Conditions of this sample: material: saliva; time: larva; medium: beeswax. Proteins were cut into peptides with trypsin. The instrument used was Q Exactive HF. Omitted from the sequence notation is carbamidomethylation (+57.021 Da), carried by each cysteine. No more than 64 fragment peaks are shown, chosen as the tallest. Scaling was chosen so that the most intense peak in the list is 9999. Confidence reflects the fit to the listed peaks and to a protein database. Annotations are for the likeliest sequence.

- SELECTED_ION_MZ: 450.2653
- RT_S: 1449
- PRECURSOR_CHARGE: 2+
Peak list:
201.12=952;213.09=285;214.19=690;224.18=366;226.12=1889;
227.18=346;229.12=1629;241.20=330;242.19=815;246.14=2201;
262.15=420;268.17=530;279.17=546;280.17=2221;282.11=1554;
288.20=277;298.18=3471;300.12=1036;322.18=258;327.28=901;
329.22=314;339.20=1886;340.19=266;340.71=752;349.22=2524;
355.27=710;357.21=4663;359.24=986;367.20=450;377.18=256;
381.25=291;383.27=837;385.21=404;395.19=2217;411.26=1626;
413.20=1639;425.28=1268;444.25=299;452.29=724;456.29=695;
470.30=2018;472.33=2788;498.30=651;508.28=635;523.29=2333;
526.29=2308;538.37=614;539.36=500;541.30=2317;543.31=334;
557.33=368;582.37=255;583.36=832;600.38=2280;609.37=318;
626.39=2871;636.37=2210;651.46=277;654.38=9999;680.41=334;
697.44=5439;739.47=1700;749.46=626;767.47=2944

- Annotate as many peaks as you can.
    246.14 y2 +LN
  543.31 y5 +PSL
  242.19 b2 +KL
  357.21 b3 +D
  541.30 b5 +PS
  654.38 b6 +L
  767.47 b7 +L
  229.12 y2-NH3
  526.29 y5-NH3
  224.18 b2-H2O
  339.20 b3-H2O
  340.19 b3-NH3
  523.29 b5-H2O
  262.15 b5-H2O 2+
  636.37 b6-H2O
  749.46 b7-H2O
  214.19 a2
  329.22 a3
  626.39 a6
  739.47 a7
  201.12 SL internal
  213.09 DP internal
  227.18 LL internal
  280.17 PSL-H2O internal
  282.11 DPS-H2O internal
  298.18 PSL internal
  300.12 DPS internal
  411.26 PSLL internal
  413.20 LDPS internal

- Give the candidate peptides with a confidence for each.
  KLDPSLLN (95%)

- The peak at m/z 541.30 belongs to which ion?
  m/z 541.30 is identified as b5, representing the first 5 residues (KLDPS), charge 1+.

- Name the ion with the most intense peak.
  m/z 654.38 is labelled b6, which refers to the first 6 residues (KLDPSL), charge 1+.

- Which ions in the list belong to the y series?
  y2 and y5.

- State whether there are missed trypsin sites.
  Cleavage was missed after K1, for a total of 1.